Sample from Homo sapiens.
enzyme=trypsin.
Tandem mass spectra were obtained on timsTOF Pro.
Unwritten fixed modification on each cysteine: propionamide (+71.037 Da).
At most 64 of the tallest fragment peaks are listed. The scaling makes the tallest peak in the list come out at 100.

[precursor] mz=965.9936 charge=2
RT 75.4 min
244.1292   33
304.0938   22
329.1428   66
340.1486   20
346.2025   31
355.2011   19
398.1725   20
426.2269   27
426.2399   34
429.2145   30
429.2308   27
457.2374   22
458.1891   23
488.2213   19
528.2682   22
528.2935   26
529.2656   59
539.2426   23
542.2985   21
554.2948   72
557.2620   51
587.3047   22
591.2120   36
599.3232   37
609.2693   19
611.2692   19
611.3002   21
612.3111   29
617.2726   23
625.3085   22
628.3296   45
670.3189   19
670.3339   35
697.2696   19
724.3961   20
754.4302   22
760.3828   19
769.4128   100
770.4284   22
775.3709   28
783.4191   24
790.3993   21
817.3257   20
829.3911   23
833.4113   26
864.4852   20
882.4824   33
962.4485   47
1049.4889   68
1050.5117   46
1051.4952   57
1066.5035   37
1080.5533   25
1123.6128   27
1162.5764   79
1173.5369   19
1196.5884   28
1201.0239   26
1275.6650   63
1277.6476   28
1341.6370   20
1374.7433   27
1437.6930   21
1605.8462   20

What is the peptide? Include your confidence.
{"AQEVEVLLSENEMLQAK": "99%"}

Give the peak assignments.
b3 = 329.14, y3 = 346.20, b5-H2O = 539.24, b5 = 557.26, b7 = 769.41, y7 = 833.41, b8-H2O = 864.49, b8 = 882.48, y8 = 962.45, y9 = 1049.49, b10-H2O = 1080.55, y10 = 1162.58, y11 = 1275.67, b12 = 1341.64, y12 = 1374.74

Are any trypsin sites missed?
None present.